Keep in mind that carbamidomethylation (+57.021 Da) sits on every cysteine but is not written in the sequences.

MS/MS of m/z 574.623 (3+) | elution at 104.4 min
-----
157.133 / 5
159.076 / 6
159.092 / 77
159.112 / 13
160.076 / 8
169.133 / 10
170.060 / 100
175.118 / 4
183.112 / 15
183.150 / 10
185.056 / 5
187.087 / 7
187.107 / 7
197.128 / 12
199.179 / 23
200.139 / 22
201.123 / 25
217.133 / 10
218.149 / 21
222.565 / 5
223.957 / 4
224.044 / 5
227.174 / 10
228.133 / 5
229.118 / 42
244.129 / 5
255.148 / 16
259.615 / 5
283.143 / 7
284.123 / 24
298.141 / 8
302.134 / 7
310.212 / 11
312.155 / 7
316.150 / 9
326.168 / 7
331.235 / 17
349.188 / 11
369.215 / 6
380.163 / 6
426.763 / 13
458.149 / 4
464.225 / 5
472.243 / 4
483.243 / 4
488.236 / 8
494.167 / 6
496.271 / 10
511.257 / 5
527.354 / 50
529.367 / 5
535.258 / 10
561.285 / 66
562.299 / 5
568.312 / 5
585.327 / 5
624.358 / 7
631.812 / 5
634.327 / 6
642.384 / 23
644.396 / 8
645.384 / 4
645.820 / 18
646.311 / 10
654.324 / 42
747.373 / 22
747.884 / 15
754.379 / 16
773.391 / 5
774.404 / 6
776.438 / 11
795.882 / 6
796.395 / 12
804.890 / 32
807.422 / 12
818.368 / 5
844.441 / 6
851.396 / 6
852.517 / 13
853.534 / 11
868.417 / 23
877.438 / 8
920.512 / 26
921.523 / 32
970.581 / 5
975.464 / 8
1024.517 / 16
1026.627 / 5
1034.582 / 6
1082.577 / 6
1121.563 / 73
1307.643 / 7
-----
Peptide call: IDSVWPFDKVADAMK
Posterior probability: 0.95
Share of listed intensity explained: 39%
Precursor neutral mass: 1720.847 Da
Stretches of unproven order: D8-K9, A11-D12, A13-K15
Peak assignments:
349.188: y3 +AMK
535.258: y5 +AD
634.327: y6 +V
877.438: y8 +DK
1024.517: y9 +F
1121.563: y10 +P
561.285: y10^2
1307.643: y11 +W
654.324: y11^2
747.373: y13^2 +SV
804.890: y14^2 +D
229.118: b2 +ID
316.150: b3 +S
259.615: y5-NH3^2
645.820: y11-NH3^2
795.882: y14-H2O^2
298.141: b3-H2O
201.123: a2
284.123: internal DSV-H2O
302.134: internal DSV
159.092: Imm-W

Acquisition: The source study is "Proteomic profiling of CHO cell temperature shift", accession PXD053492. The sample derives from Cricetulus griseus. Cells were lysed in RIPA buffer with sonication, then digested with trypsin by semi-automated SP3. Peptides were separated by nano C18 reversed-phase LC with a 150 min gradient and analysed by Orbitrap DDA (top 20 HCD) in positive mode. Sample conditions: strain: CHO-K1 (monoclonal antibody producing); material: cells; medium: SFM-II; treatment: temperature shift to 31 °C. The digesting enzyme was trypsin. How were the spectra acquired? On Orbitrap Eclipse, using HCD.